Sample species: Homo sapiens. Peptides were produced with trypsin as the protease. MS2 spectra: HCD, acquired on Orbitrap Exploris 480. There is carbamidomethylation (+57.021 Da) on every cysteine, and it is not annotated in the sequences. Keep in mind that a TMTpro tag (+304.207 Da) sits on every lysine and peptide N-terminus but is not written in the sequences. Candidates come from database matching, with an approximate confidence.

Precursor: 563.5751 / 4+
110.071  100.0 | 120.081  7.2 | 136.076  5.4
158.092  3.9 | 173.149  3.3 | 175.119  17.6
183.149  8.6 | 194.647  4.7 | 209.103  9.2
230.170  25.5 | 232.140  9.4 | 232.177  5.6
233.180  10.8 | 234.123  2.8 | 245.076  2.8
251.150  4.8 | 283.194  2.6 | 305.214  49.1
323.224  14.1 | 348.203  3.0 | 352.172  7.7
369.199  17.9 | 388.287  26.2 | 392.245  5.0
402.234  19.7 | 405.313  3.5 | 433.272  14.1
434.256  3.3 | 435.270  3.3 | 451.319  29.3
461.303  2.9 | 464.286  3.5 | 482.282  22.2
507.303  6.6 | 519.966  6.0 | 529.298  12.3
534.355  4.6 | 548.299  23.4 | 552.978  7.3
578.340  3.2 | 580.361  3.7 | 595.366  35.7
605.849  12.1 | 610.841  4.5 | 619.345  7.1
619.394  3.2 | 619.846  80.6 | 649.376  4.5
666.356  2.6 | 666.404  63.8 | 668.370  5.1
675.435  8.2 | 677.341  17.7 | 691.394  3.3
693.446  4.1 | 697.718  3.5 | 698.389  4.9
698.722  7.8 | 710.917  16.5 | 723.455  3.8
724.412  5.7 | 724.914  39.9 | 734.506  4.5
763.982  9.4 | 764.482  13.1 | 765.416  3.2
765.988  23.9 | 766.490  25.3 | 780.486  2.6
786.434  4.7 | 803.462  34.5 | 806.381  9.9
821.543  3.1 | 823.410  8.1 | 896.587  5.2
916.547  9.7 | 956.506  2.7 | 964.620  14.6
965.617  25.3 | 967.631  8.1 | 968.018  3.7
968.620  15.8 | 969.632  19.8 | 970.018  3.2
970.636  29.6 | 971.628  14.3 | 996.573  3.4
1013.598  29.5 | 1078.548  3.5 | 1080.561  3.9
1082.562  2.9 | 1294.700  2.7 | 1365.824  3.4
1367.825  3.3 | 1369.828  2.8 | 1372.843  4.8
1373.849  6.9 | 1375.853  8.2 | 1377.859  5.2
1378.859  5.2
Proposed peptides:
  QDEEKPLHALLHGR (confidence 0.99)
Modified residues: only the fixed ones
Calculated mass: 2250.2730 Da
Cleavages seen: 13 of 13
From protein: Insulin-like growth factor-binding protein 5 (IGFBP5, P24593)
Location: 84-97
Species: Homo sapiens
Observed mass: 2250.271 Da
Fragment matches:
immonium H: 110.071
y1-NH3: 158.092
y1: 175.119
internal-HA: 209.103
y2: 232.140
internal-DE: 245.076
internal-LH: 251.150
intact tag: 305.214
internal-PLH: 348.203
y3-NH3: 352.172
y3: 369.199
y7++: 402.234
b1: 433.272
internal-LHAL: 435.270
y4: 482.282
y9++: 507.303
b8+++: 529.298
b2: 548.299
b9+++: 552.978
y5-NH3: 578.340
y5: 595.366
b5-H2O++: 610.841
b5++: 619.846
y6-NH3: 649.376
y6: 666.404
b6++: 668.370
b3: 677.341
internal-EEK: 691.394
y10++: 723.455
b7++: 724.914
y7-NH3: 786.434
y7: 803.462
b4: 806.381
y8: 916.547
y9-NH3: 996.573
y9: 1013.598